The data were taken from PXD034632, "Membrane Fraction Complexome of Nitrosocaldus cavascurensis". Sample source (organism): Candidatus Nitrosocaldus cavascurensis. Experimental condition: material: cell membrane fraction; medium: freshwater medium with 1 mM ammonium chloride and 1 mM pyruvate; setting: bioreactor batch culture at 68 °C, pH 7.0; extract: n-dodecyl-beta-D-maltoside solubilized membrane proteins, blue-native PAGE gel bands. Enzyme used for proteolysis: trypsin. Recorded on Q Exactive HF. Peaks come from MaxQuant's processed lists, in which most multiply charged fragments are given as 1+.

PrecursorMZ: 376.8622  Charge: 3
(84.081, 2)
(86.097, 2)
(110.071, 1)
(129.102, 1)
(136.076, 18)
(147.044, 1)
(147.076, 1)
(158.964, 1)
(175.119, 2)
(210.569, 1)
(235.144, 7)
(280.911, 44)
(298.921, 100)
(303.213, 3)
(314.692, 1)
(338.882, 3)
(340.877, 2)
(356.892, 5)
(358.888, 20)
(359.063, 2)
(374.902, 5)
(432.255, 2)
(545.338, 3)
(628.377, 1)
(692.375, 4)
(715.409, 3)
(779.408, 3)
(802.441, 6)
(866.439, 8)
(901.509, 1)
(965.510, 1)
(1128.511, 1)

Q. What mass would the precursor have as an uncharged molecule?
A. In daltons, 1127.565, from (m/z − 1.00728) × 3.

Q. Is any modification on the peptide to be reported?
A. Yes. To be listed: oxidation on M5.

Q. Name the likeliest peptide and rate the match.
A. YVSSM[Oxidation]LEKR
Match probability: 0.99

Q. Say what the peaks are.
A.
175.119 → y1
303.213 → y2
432.255 → y3
545.338 → y4
692.375 → y5
779.408 → y6
866.439 → y7
965.510 → y8
628.377 → y5-CH4SO
715.409 → y6-CH4SO
802.441 → y7-CH4SO
901.509 → y8-CH4SO
235.144 → a2
84.081 → K-NH3 immonium
86.097 → L/I immonium
136.076 → Y immonium

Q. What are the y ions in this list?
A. y1, y2, y3, y4, y5, y6, y7 and y8.

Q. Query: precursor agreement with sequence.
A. The calculated m/z is 376.8621, so the error is +0.2 ppm.

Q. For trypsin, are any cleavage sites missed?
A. Yes, 1; the enzyme did not cut after K8.

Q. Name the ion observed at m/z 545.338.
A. Assignment for m/z 545.338: y4, i.e. the last 4 residues (LEKR), charge 1+.